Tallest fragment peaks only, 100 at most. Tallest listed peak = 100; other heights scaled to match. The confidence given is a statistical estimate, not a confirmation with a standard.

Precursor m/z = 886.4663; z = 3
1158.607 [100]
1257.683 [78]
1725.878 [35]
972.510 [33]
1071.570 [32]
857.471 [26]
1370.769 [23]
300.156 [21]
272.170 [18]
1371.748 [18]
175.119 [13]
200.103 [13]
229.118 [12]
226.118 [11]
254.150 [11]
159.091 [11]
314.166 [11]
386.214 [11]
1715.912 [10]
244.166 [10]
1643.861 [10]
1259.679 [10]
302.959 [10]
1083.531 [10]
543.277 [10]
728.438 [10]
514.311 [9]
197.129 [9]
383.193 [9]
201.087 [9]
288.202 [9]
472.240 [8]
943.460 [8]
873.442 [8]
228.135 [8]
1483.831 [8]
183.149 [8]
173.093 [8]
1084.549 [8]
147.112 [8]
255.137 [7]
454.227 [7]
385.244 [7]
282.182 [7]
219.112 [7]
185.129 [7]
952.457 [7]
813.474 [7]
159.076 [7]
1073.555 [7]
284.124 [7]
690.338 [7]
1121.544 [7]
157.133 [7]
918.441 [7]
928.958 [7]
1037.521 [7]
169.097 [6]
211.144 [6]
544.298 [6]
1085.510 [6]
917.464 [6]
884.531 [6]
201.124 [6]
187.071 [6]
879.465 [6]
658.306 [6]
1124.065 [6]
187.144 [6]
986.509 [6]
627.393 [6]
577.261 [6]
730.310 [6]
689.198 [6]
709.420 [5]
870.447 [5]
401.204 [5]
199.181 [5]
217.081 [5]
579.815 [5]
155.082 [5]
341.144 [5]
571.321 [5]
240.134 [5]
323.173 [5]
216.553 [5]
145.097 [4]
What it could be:
#1 IN[+0.9840]ALTAASEAAC[+57.0215]LIVSVDETIKNPR (0.95)
PTMs: deamidation on N2 and carbamidomethylation on C12
Molecular formula: C113H193N31O40S
Precursor error: +1.1 ppm
Matched intensity: 51%
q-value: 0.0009
Measured neutral mass: 2656.377 Da
Order not shown by the fragments: I1-N2, L4-A10
Fragment assignments: 145.10 (int. TA-28); 155.08 (int. TA-18); 157.13 (int. AL-28); 159.08 (int. AS); 173.09 (int. TA); 175.12 (y1); 185.13 (int. AL); 187.07 (int. N[+0.9840]A); 201.09 (int. EA); 201.12 (a2); 217.08 (int. SE); 229.12 (b2); 272.17 (y2); 300.16 (b3); 386.21 (y3); 401.20 (int. N[+0.9840]ALT); 514.31 (y4); 579.82 (y10(2+)); 627.39 (y5); 728.44 (y6); 857.47 (y7); 943.46 (b10); 972.51 (y8); 1071.57 (y9); 1158.61 (y10); 1257.68 (y11); 1370.77 (y12); 1483.83 (y13); 1643.86 (y14)

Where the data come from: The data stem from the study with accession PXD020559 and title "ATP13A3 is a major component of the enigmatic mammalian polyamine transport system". Sampled organism(s): Cricetulus griseus. Recorded for this sample: strain: CHO cells; material: cells; extract: membrane fraction. Proteolysis was carried out with trypsin. Mass spectrometer used: Q Exactive HF. Where isotope peaks gave a fragment's charge, it was converted to its singly charged m/z.